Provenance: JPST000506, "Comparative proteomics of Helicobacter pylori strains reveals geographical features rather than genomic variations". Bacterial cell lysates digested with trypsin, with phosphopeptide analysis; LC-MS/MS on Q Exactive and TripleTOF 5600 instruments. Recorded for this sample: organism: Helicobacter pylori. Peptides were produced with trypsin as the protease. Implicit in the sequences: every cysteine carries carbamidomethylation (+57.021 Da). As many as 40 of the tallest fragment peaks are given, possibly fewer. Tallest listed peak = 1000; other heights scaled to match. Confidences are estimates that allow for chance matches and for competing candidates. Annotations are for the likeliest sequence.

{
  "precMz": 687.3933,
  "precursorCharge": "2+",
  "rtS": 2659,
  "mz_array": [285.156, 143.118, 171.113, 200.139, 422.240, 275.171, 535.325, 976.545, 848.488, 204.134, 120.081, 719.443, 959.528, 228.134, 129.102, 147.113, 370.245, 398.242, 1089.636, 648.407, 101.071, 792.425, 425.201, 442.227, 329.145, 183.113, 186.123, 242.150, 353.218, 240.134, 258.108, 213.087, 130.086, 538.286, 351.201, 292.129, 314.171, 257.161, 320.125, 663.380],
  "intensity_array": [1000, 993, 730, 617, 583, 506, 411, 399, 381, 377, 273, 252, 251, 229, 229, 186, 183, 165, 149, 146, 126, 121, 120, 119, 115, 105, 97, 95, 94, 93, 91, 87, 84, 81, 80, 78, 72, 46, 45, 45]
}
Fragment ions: 101.071: Q immonium; 120.081: F immonium; 129.102: y_1-H2O; 130.086: y_1-NH3; 143.118: a_2; 147.113: y_1; 171.113: b_2; 186.123: y_2-H2O; 200.139: int. LN-CO; 204.134: y_2; 228.134: int. LN; 242.150: int. IQ; 257.161: a_3; 258.108: int. QE; 275.171: y_3; 285.156: b_3; 314.171: int. EAI; 329.145: int. QEA; 370.245: a_4; 398.242: b_4; 422.240: y_4; 442.227: int. IQEA; 535.325: y_5; 648.407: y_6; 719.443: y_7; 848.488: y_8; 959.528: y_9-NH3; 976.545: y_9; 1089.636: y_10
Suggested sequence: GLNIQEAILFAGK
Est. probability: 99%
Next best: none in contention
Calculated mass: 1372.7715 Da
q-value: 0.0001
Observed mass: 1372.772 Da